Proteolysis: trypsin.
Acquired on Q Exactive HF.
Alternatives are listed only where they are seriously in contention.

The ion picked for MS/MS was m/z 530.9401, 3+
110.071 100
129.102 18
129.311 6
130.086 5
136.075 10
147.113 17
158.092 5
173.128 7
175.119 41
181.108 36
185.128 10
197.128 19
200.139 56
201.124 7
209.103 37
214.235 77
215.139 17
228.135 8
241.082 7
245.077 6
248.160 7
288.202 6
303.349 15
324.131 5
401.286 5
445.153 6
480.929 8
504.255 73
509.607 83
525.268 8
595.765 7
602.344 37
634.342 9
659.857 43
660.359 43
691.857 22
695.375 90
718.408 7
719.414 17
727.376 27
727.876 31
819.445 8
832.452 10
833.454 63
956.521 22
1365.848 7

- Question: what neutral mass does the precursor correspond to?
  Neutral mass: 1589.798 Da; formula: (m/z − 1.00728) × 3.

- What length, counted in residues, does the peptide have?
  Residue count: 13.

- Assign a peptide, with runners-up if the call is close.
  {"HADAYREM[Oxidation]SLLLR": "99%"}

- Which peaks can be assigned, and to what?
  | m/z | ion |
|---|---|
| 175.119 | y1 |
| 288.202 | y2 |
| 401.286 | y3 |
| 634.342 | y10²⁺ |
| 691.857 | y11²⁺ |
| 727.376 | y12²⁺ |
| 209.103 | b2 |
| 324.131 | b3 |
| 595.765 | b10²⁺ |
| 158.092 | y1-NH3 |
| 602.344 | y10-CH4SO²⁺ |
| 659.857 | y11-CH4SO²⁺ |
| 695.375 | y12-CH4SO²⁺ |
| 181.108 | a2 |
| 509.607 | prec-CH4SO³⁺ |
| 525.268 | prec-NH3³⁺ |
| 110.071 | Imm-H |
| 136.075 | Imm-Y |
| 660.359 | y11-CH4SO²⁺ iso1 |
| 727.876 | y12²⁺ iso1 |

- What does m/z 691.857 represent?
  The peak at m/z 691.857 is the ion y11²⁺, which here means the last 11 residues (DAYREMSLLLR), charge 2+.

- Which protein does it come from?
  ATP synthase subunit alpha (atpA, B9L7Y5, Nautilia profundicola), residues 263 to 275.

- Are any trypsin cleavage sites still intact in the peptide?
  1, located after R6.